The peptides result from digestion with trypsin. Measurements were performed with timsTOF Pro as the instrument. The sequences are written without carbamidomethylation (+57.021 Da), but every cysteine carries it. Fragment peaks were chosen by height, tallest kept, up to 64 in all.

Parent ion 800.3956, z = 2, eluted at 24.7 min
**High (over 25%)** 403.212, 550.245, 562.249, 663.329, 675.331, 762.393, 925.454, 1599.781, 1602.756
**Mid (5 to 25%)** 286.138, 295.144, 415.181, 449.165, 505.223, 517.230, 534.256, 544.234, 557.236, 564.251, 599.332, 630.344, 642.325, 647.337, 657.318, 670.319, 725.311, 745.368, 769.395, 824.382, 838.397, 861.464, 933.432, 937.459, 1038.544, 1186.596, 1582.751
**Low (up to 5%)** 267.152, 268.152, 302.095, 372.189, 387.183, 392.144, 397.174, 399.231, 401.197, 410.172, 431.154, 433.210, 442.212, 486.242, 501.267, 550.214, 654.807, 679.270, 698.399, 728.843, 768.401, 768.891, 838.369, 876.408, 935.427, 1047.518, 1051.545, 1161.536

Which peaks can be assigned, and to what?
b3+ 286.138, internal GDE 302.095, a4+ 387.183, internal DEF 392.144, b4-H2O+ 397.174, y3+ 403.212, b4+ 415.181, internal GDEF 449.165, a5+ 534.256, b5-H2O+ 544.234, y4+ 550.245, b5+ 562.249, y5-CH4SO+ 599.332, a6+ 647.337, b6-H2O+ 657.318, y5+ 663.329, b6+ 675.331, y6-CH4SO+ 698.399, y6-NH3+ 745.368, y6+ 762.393, precursor-CH4SO++ 768.401, b7+ 838.397, y7-CH4SO+ 861.464, y7+ 925.454, b8+ 937.459, y8+ 1038.544, precursor+ 1599.781

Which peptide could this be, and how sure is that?
IGDEFLYVLM(+15.99)PMR 0.95

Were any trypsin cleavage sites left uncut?
No site was missed.

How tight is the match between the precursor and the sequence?
The error is -4.4 ppm relative to the theoretical m/z of 800.3991.

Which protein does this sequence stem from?
Beta sliding clamp (Amuc_0816, B2UQB4), residues 351 to 363.

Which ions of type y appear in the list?
y3, y4, y5, y6, y7 and y8.